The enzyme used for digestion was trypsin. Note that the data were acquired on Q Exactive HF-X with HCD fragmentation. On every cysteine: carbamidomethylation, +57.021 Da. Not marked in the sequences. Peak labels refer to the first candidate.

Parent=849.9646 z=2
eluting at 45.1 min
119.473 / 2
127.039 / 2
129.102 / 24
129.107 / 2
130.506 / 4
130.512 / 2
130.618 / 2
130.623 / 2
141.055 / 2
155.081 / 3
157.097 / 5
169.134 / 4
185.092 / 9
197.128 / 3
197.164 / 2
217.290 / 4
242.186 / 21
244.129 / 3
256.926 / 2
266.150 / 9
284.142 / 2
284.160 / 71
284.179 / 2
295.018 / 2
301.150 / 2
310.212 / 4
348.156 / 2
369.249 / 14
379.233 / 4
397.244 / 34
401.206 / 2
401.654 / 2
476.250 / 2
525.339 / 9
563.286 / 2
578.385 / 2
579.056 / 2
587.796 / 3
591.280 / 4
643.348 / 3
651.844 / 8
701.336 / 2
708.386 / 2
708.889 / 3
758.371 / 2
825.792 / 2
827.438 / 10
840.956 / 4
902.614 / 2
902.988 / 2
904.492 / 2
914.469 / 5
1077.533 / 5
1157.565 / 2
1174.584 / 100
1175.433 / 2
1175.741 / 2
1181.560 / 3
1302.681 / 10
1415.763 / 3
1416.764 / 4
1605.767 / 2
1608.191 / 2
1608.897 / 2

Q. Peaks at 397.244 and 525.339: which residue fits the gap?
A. The gap amounts to 128.095; the matching residue is lysine (K) at residue mass 128.095.

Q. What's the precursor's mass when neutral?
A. Applying (m/z − 1.00728) × 2 yields 1697.915 Da.

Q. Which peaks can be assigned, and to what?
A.
643.35	y(6)
827.44	y(8)
914.47	y(9)
1077.53	y(10)
1174.58	y(11)
587.80	y(11)^2+
1302.68	y(12)
651.84	y(12)^2+
1415.76	y(13)
708.39	y(13)^2+
185.09	b(2)
284.16	b(3)
397.24	b(4)
525.34	b(5)
1157.57	y(11)-NH3
266.15	b(3)-H2O
379.23	b(4)-H2O
157.10	a(2)
369.25	a(4)
840.96	precursor-H2O^2+
155.08	int. PG
169.13	int. PV-CO
197.13	int. PV
242.19	int. LK
310.21	int. PVL
348.16	int. PYS
476.25	int. KPYS
708.89	y(13)^2+ isotope
1416.76	y(13) isotope

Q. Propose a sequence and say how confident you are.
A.
  SPVLKPYSPSPGQVSR (confidence 0.99)

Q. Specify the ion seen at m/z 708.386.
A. The signal at m/z 708.386 corresponds to y(13)^2+, namely the last 13 residues (LKPYSPSPGQVSR), charge 2+.